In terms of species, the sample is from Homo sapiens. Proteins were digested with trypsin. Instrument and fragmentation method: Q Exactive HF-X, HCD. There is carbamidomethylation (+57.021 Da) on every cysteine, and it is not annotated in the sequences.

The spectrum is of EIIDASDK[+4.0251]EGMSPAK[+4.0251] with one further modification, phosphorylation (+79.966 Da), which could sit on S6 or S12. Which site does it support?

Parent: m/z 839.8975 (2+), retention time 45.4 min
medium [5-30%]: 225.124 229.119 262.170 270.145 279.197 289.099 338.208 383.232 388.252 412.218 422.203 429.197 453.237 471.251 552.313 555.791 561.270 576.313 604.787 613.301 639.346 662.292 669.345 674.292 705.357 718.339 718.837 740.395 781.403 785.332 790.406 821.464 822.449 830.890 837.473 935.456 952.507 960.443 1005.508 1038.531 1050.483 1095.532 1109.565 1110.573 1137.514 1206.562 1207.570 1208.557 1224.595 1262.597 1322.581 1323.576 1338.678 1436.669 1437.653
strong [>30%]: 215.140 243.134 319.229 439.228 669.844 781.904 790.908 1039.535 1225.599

Modification at S12 explains y6 at 674.292, y8 at 935.456 and y9 at 1050.483; modification at S6 does not. The site is S12: EIIDASDK[+4.0251]EGMS[+79.9663]PAK[+4.0251].

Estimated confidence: very high
Peak annotations:
- y3, 319.229
- y6, 674.292
- y8, 935.456
- y9, 1050.483
- y10, 1137.514
- y11, 1208.557
- y11 2+, 604.787
- y12, 1323.576
- y12 2+, 662.292
- y13, 1436.669
- y13 2+, 718.837
- b2, 243.134
- b4, 471.251
- b9, 1005.508
- y4-H3PO4, 388.252
- y6-H3PO4, 576.313
- y7-H3PO4, 705.357
- y7-H2O, 785.332
- y8-H3PO4, 837.473
- y9-H3PO4, 952.507
- y10-H3PO4, 1039.535
- y11-H3PO4, 1110.573
- y11-H3PO4 2+, 555.791
- y12-H3PO4, 1225.599
- y12-H3PO4 2+, 613.301
- y13-H3PO4, 1338.678
- y13-H3PO4 2+, 669.844
- b2-H2O, 225.124
- b3-H2O, 338.208
- b4-H2O, 453.237
- b12-H3PO4, 1262.597
- a2, 215.140
- precursor-H3PO4 2+, 790.908
- precursor-H2O 2+, 830.890
- int(ID), 229.119
- int(K[+4.0251]E), 262.170